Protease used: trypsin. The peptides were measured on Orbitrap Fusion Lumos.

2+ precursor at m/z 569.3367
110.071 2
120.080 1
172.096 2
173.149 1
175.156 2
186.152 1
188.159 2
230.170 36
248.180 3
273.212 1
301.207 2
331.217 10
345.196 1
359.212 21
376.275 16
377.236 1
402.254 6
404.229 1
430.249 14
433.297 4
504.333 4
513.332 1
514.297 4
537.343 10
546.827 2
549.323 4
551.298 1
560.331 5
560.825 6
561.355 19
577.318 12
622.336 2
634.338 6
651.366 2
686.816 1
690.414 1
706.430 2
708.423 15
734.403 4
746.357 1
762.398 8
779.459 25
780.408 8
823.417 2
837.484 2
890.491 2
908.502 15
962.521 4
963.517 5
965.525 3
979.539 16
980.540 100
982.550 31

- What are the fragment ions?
  120.080 -> imm. F | 230.170 -> whole tag | 331.217 -> a1 | 359.212 -> b1 | 376.275 -> y1 | 402.254 -> a2 | 430.249 -> b2 | 504.333 -> y3 | 549.323 -> a3 | 560.331 -> prec-H2O^2 | 560.825 -> prec-NH3^2 | 561.355 -> y4 | 577.318 -> b3 | 634.338 -> b4 | 708.423 -> y5 | 734.403 -> a6 | 762.398 -> b6 | 779.459 -> y6

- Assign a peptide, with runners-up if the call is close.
  (+229.16)-EAFGGAK(+229.16), probability 95%

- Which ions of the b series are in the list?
  b1, b2, b3, b4 and b6.

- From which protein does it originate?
  Pentraxin (PTX) domain-containing protein (NPTXR, A0ABI8A8V2), residues 476 to 482.

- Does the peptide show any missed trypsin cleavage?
  No missed cleavages.